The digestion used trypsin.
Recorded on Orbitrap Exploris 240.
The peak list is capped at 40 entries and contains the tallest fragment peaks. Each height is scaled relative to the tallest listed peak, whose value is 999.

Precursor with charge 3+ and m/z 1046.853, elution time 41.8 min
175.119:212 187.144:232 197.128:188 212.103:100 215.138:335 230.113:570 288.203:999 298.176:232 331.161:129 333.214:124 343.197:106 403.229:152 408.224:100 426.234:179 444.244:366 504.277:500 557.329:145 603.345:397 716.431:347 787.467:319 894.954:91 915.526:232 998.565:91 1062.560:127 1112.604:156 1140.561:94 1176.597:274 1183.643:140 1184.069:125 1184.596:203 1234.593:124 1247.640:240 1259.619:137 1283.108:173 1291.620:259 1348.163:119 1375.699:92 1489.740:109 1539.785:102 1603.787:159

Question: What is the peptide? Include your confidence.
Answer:
- LTTQINTSSQEFK(cam)NNQANM(ox)QALVTDLR (confidence 0.85)

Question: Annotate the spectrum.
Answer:
175.119: y1+
187.144: a2+
197.128: b2-H2O+
212.103: int TQ-H2O
215.138: b2+
230.113: int TQ
288.203: y2+
298.176: b3-H2O+
331.161: int TTQ
343.197: int TQI
403.229: y3+
426.234: b4-H2O+
444.244: b4+
504.277: y4+
557.329: b5+
603.345: y5+
716.431: y6+
787.467: y7+
894.954: y15++
915.526: y8+
998.565: y9-CH4SO+
1062.560: y9+
1112.604: y10-CH4SO+
1140.561: y19++
1176.597: y10+
1183.643: y11-CH4SO+
1184.069: y20++
1234.593: y21++
1247.640: y11+
1259.619: y22-CH4SO++
1283.108: y22-NH3++
1291.620: y22++
1348.163: y23++
1375.699: y12+
1489.740: y13+
1539.785: y14-CH4SO+
1603.787: y14+

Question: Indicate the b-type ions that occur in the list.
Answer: b2, b4 and b5.

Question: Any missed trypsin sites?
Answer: No site was missed.